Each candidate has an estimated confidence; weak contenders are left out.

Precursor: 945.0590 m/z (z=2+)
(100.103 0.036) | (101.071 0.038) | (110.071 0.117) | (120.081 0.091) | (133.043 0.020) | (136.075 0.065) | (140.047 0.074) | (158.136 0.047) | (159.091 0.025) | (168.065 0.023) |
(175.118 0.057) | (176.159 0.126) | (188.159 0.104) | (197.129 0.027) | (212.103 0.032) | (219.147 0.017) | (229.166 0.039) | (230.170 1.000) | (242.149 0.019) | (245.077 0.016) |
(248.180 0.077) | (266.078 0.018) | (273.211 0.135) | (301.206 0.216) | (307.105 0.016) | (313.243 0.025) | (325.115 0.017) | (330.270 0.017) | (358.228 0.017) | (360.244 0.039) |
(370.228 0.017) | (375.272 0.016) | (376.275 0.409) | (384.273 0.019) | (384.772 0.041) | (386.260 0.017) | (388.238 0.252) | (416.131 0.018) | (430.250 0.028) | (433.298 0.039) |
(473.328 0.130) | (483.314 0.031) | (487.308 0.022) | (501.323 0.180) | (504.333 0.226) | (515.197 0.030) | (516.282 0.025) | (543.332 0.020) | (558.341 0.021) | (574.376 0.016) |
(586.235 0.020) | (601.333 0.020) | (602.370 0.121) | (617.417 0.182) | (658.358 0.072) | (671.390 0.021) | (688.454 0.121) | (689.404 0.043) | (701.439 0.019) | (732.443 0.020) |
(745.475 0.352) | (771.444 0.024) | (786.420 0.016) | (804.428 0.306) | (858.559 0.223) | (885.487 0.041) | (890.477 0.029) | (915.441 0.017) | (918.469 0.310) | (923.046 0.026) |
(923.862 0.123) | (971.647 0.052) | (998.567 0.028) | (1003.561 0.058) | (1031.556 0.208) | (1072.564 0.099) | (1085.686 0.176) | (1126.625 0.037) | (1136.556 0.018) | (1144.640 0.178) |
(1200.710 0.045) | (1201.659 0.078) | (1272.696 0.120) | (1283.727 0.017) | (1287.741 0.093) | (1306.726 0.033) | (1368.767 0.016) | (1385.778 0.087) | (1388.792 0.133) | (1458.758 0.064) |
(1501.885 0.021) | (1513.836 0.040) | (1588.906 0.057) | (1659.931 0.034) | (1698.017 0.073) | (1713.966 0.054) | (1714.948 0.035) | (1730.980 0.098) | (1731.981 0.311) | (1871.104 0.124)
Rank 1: (tmt)-ASITSDNILGALQK(tmt)
Est. probability: 99%
Modifications: a TMT 6/10/11-plex tag on the N-terminus and a TMT 6/10/11-plex tag on K14 | Formula: C77[13C]8H147N19[15N]2O26 | Error: -0.0 ppm | Explained intensity: 68% | From protein: LisH domain-containing protein ARMC9 (NEMVEDRAFT_v1g101157, A7S1S2) | Protein's organism: Nematostella vectensis | Residues whose order the peaks leave open: none
Ion assignments: 376.275 [y1], 504.333 [y2], 617.417 [y3], 688.454 [y4], 745.475 [y5], 858.559 [y6], 971.647 [y7], 1085.686 [y8], 1200.710 [y9], 1287.741 [y10], 1388.792 [y11], 1501.885 [y12], 1588.906 [y13], 301.206 [b1], 388.238 [b2], 501.323 [b3], 602.370 [b4], 689.404 [b5], 804.428 [b6], 918.469 [b7], 1031.556 [b8], 1144.640 [b9], 1201.659 [b10], 1272.696 [b11], 1385.778 [b12], 1513.836 [b13], 487.308 [y2-NH3], 370.228 [b2-H2O], 483.314 [b3-H2O], 671.390 [b5-H2O], 786.420 [b6-H2O], 1126.625 [b9-H2O], 273.211 [a1], 360.244 [a2], 473.328 [a3], 574.376 [a4], 890.477 [a7], 1003.561 [a8], 242.149 [int(LQ)], 101.071 [immonium Q], 230.170 [tag ion]

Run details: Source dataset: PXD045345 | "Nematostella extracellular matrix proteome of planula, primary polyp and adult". Origin (species): Nematostella vectensis. The digest was prepared with trypsin. Mass spectrometer: Q Exactive.